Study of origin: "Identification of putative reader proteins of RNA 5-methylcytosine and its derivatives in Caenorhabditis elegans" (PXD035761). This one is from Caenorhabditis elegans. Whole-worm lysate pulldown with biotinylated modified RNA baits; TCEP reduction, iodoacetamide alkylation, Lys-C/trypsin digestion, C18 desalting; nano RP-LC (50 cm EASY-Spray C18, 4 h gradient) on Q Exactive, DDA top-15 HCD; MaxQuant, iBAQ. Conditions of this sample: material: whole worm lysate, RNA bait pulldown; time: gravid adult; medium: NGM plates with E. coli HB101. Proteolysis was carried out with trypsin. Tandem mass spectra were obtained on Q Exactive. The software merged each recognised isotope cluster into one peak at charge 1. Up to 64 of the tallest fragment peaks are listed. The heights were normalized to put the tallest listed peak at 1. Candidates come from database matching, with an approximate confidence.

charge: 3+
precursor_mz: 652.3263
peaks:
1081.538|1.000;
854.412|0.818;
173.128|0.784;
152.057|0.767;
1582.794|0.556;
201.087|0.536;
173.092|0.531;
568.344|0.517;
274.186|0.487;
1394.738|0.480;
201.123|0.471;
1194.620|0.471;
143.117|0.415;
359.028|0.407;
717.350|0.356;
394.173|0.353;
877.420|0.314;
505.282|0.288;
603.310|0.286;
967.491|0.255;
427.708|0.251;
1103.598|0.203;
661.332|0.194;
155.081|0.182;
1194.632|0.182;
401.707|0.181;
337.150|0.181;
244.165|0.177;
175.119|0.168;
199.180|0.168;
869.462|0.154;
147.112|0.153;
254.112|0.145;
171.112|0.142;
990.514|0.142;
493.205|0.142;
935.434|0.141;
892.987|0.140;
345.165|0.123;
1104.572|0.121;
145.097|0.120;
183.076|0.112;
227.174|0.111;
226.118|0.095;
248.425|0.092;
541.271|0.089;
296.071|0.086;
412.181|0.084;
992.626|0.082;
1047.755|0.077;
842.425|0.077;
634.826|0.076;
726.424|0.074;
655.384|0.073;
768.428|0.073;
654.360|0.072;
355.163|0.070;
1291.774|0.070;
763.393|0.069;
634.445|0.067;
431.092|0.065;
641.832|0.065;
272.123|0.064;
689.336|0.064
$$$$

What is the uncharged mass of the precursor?
Result 1953.957 Da; calc: (m/z − 1.00728) × 3.

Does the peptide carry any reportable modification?
No.

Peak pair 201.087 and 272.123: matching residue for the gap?
Delta = 71.036; match: alanine (A) (residue mass 71.037).

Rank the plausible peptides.
EAATGMSLINLHNEAEVR
Certainty: 99%

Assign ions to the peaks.
y9 (1081.538); y7 (854.412); int. SL-CO (173.128); y14 (1582.794); b2 (201.087); a2 (173.092); y2 (274.186); y12 (1394.738); int. SL (201.123); y10 (1194.620); y6 (717.350); y5 (603.310); y8 (967.491); y7^2 (427.708); y1 (175.119); int. LI-CO (199.180); b3-H2O (254.112); b2-H2O (183.076); int. LI (227.174); y9^2 (541.271); b5-H2O (412.181); y15^2 (842.425); y11^2 (654.360); b4-H2O (355.163); y13^2 (763.393); b3 (272.123)

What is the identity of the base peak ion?
That peak, m/z 1081.538, is y9: the last 9 residues (NLHNEAEVR), charge 1+.

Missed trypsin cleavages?
No, none.